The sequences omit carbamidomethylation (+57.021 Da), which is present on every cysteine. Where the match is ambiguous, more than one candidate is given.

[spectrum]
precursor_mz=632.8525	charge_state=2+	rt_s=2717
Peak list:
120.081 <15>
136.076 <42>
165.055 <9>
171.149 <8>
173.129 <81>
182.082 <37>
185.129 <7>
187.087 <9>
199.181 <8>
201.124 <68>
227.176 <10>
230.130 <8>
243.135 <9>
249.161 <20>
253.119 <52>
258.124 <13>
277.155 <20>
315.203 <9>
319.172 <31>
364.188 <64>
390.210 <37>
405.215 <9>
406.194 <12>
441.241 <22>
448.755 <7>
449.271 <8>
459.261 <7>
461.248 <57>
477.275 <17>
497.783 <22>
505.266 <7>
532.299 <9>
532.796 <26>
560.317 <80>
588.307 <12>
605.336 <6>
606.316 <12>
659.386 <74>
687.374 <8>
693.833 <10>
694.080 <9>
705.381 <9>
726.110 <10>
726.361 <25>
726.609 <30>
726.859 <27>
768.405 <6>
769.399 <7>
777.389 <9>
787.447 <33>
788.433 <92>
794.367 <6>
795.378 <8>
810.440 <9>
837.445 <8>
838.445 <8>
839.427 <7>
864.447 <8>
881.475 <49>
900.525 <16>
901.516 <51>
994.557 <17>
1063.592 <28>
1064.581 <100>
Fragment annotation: 1064.581 y_10, 788.433 y_8, 173.129 a_2, 560.317 y_6, 659.386 y_7, 201.124 b_2, 364.188 b_3, 461.248 y_5, 901.516 y_9, 136.076 immonium Y, 390.210 y_4, 319.172 y_3, 532.796 y_10^2, 249.161 int(YL-CO), 277.155 int(YL), 477.275 b_4, 588.307 b_5-H2O, 606.316 b_5, 243.135 int(LQ[Deamidated]), 705.381 b_6, 687.374 b_6-H2O, 459.261 b_4-H2O, 505.266 int(VYLQ[Deamidated])
Likeliest peptide: TVYLQ[Deamidated]VVAAGSR [99%]
Chemical formula: C56H93N15O18 | Monoisotopic mass: 1263.6823 Da | Matched intensity: 60% | Source protein: Zinc phosphodiesterase ELAC protein 2 (ELAC2, Q9BQ52) | Precursor neutral mass: 1263.690 Da | Stretches of unproven order: T1-V2, G10-R12

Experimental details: Origin (species): Homo sapiens. Fragmentation mode: HCD.